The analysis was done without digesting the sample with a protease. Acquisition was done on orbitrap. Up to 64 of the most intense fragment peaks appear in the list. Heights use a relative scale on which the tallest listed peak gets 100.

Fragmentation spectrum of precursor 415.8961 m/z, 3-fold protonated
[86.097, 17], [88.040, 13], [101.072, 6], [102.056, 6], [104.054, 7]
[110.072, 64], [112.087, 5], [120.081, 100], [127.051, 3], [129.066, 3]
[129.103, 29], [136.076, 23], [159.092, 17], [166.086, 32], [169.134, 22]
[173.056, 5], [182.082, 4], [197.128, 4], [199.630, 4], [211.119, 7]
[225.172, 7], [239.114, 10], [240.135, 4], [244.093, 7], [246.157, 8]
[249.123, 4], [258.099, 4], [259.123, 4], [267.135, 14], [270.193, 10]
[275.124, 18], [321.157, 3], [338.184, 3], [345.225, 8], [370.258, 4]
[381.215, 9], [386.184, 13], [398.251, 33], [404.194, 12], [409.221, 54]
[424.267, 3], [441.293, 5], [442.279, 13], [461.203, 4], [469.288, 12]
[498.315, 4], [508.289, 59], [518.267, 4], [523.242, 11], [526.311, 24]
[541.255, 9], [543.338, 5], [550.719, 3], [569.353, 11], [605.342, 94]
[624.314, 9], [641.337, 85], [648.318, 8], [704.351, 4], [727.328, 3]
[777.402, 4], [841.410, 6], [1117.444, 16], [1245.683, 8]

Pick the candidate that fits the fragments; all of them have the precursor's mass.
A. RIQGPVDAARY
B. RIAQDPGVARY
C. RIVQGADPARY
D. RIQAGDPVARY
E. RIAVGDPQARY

Result: D, RIQAGDPVARY.

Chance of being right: 0.99
Fragment ions: 605.342: y5, 641.337: b6, 508.289: y4, 409.221: y3, 398.251: b3, 526.311: b5, 136.076: imm(Y), 169.134: int(PV-CO), 86.097: imm(L/I), 88.040: imm(D), 469.288: b4, 270.193: b2, 624.314: b6-NH3, 244.093: int(AGD), 101.072: imm(Q), 112.087: imm(R-NH3), 173.056: int(GD), 441.293: a4, 182.082: y1, 199.630: b3++, 498.315: a5, 197.128: int(PV), 370.258: a3, 129.066: int(AG), 338.184: y2, 424.267: int(PVAR), 321.157: y2-NH3